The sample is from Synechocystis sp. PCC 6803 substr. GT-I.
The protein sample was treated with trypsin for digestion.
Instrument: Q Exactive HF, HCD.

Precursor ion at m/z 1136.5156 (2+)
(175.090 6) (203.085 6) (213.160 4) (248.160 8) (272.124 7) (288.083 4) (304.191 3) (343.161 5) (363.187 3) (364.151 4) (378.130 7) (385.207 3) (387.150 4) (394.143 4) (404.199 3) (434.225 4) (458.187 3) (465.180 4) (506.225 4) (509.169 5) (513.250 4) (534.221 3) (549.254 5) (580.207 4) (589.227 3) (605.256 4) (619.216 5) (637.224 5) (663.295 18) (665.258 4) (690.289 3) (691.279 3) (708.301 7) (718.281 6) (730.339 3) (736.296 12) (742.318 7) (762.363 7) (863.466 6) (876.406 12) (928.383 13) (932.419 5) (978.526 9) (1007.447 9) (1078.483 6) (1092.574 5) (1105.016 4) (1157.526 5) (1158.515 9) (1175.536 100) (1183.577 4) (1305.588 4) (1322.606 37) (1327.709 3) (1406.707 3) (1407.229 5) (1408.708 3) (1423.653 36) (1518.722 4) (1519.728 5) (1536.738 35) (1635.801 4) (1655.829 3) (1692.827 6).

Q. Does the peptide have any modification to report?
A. Yes, namely deamidation on N4.

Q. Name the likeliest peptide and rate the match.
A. AMFN[Deamidated]DGVLTFPAMNVNDADTK
Match confidence: secure, 98%

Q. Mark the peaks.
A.
175.09,a2
203.09,b2
213.16,internal VL
248.16,y2
272.12,internal DGV
288.08,internal N[Deamidated]DG
363.19,y3
378.13,internal FN[Deamidated]D
385.21,internal DGVL
387.15,internal N[Deamidated]DGV
394.14,internal MFN[Deamidated]
434.23,y4
465.18,b4
509.17,internal MFN[Deamidated]D
513.25,internal PAMNV
549.25,y5
580.21,b5
619.22,b6-H2O
637.22,b6
663.30,y6
708.30,a7
718.28,b7-H2O
736.30,b7
762.36,y7
876.41,y8
932.42,b9-H2O
1007.45,y9
1078.48,y10
1157.53,y11-H2O
1158.52,y11-NH3
1175.54,y11
1305.59,y12-NH3
1322.61,y12
1423.65,y13
1518.72,y14-H2O
1519.73,y14-H2O iso1
1536.74,y14
1635.80,y15
1692.83,y16

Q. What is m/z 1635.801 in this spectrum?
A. mz=1635.801; ion=y15; description=the last 15 residues (VLTFPAMNVNDADTK), charge 1+

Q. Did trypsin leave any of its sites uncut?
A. It has none.

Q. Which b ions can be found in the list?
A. b2, b4, b5, b6 and b7.